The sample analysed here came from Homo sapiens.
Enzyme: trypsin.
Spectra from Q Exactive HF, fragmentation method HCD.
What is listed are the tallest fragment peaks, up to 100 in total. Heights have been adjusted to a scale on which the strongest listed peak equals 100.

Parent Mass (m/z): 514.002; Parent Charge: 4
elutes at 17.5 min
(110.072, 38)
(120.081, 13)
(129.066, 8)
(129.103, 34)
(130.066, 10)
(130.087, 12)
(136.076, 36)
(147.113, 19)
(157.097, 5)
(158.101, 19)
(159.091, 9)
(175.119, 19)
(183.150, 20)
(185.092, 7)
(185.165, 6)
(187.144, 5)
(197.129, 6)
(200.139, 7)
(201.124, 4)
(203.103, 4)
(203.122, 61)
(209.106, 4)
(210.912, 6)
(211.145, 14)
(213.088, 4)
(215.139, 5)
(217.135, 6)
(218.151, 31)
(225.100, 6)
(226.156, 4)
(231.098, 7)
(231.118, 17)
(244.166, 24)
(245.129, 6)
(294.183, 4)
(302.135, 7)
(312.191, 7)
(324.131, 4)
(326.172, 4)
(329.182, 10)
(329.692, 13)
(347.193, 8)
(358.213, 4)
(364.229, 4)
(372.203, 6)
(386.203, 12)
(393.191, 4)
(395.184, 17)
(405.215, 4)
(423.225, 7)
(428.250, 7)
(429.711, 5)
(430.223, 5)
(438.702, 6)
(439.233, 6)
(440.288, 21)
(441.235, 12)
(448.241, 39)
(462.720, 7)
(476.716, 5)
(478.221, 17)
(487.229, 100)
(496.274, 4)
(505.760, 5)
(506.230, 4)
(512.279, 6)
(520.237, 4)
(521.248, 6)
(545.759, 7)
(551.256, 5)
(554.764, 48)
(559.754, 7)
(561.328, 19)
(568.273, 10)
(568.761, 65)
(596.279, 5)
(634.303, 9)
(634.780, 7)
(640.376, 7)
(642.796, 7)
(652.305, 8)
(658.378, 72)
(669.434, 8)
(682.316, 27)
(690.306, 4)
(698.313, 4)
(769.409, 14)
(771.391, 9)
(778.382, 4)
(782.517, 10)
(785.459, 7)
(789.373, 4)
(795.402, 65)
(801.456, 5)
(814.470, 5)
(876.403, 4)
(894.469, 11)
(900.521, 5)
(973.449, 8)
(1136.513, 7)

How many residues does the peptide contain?
The peptide has 18 residues.

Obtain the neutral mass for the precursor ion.
With 1.00728 as the proton mass, (m/z − 1.00728) × 4 = 2051.979 Da.

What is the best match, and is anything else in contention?
PSHAQLHSDYMQPLTEAK
Posterior probability: 0.99

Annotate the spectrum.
{"y1": 147.113, "y2": 218.151, "y3": 347.193, "y4": 448.241, "y5": 561.328, "y6": 658.378, "y6++": 329.692, "b2": 185.092, "b4": 393.191, "b5": 521.248, "b7": 771.391, "b7++": 386.203, "b8++": 429.711, "b9": 973.449, "b9++": 487.229, "b10": 1136.513, "b10++": 568.761, "b12++": 698.313, "y1-H2O": 129.103, "y1-NH3": 130.087, "y2-H2O": 200.139, "y2-NH3": 201.124, "y3-H2O": 329.182, "y7-NH3": 769.409, "b9-H2O++": 478.221, "b10-H2O++": 559.754, "a2": 157.097, "int. PL-CO": 183.150, "int. LT-CO": 187.144, "int. LT-H2O": 197.129, "int. TE-CO": 203.103, "int. PL": 211.145, "int. TE-H2O": 213.088, "int. LT": 215.139, "int. SH": 225.100, "int. TE": 231.098, "int. PLT-H2O": 294.183, "int. TEA": 302.135, "int. PLT": 312.191, "int. PLTE": 441.235, "Imm-H": 110.072, "Imm-Y": 136.076}

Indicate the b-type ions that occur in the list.
b2, b4, b5, b7, b8, b9, b10 and b12.

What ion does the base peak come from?
The peak at m/z 487.229 comes from b9++, that is, the first 9 residues (PSHAQLHSD), charge 2+.